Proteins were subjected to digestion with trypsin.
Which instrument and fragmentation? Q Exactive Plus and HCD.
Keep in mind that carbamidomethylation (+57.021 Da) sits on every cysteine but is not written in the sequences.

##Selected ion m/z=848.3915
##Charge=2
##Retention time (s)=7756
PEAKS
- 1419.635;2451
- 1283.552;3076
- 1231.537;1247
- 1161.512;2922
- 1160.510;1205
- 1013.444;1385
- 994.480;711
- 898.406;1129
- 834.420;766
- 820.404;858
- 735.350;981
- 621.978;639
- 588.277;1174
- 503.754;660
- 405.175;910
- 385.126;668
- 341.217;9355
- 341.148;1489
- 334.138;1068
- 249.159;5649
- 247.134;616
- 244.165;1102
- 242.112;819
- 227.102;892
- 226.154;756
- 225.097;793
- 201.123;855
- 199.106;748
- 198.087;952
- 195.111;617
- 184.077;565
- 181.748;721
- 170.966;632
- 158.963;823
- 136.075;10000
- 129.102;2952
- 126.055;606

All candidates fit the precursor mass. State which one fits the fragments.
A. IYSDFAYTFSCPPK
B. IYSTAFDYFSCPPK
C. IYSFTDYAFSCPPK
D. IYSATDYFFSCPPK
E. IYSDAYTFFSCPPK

It's B: IYSTAFDYFSCPPK. Matched ions (b and y): 5 for A, 9 for B, 5 for C, 6 for D and 5 for E.

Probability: 99%
Fragment annotation: y1-H2O at 129.102; Imm-Y at 136.075; int PP at 195.111; y2-H2O at 226.154; y2 at 244.165; a2 at 249.159; int AFD at 334.138; y3 at 341.217; y5 at 588.277; y6 at 735.350; y7 at 898.406; y8 at 1013.444; y9 at 1160.510; y10 at 1231.537; y12 at 1419.635